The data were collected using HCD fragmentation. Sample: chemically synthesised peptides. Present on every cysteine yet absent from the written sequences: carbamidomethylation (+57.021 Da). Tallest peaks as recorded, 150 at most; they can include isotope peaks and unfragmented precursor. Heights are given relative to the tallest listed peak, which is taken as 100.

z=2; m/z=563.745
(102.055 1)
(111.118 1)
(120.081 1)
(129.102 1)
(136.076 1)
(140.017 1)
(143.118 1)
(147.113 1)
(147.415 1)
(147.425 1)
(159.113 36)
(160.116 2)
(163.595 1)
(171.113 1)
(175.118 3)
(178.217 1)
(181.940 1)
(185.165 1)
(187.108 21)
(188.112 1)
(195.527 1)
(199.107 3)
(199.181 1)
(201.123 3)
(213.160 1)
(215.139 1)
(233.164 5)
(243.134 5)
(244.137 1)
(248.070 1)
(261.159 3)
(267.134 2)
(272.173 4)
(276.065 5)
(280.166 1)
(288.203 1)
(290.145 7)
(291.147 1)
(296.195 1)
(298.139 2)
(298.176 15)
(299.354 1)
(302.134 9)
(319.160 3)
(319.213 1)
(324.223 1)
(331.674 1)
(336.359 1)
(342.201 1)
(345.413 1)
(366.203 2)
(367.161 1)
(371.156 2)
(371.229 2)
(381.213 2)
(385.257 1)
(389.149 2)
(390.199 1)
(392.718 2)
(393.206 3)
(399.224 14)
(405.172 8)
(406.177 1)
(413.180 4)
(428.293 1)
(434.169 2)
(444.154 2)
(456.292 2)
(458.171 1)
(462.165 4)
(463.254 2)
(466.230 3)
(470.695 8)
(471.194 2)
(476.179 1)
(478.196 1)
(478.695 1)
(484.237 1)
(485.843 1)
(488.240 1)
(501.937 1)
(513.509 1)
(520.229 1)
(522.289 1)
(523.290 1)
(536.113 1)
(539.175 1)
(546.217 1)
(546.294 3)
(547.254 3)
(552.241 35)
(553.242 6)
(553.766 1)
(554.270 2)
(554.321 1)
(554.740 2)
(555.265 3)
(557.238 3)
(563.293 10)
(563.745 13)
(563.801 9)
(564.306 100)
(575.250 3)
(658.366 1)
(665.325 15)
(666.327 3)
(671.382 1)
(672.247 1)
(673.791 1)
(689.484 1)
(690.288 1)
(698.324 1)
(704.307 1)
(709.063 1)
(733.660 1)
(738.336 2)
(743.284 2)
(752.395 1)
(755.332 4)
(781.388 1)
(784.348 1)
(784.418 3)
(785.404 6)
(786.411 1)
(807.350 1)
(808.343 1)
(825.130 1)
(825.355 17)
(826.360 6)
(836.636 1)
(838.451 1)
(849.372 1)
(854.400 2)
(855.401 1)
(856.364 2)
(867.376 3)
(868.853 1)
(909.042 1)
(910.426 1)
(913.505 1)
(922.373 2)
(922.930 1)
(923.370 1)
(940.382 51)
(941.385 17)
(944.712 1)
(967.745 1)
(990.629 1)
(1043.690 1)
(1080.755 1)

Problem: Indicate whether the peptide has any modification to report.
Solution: No, none to report.

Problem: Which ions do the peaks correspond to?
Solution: 120.081 Imm-F, 159.113 a2, 160.116 a2 M+1, 175.118 y1, 187.108 b2, 188.112 b2 M+1, 233.164 int LF-CO, 248.070 int DC-CO, 261.159 int LF, 276.065 int DC, 290.145 y2, 291.147 y2 M+1, 302.134 b3, 389.149 int DCL, 405.172 y3, 406.177 y3 M+1, 413.180 y6++, 434.169 a4, 444.154 b4-H2O, 462.165 b4, 470.695 y7++, 471.194 y7++ M+1, 520.229 y8++, 547.254 a5, 552.241 y4, 553.242 y4 M+1, 554.740 precursor-H2O++, 557.238 b5-H2O, 563.745 precursor++, 575.250 b5, 665.325 y5, 666.327 y5 M+1, 704.307 b6-H2O, 807.350 y6-H2O, 825.355 y6, 826.360 y6 M+1, 922.373 y7-H2O, 923.370 y7-H2O M+1, 940.382 y7, 941.385 y7 M+1

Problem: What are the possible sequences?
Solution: SVDCLFDDR
Confidence in the match: 99%
Alternative assignments: none

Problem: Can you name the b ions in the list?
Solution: b2, b3, b4 and b5.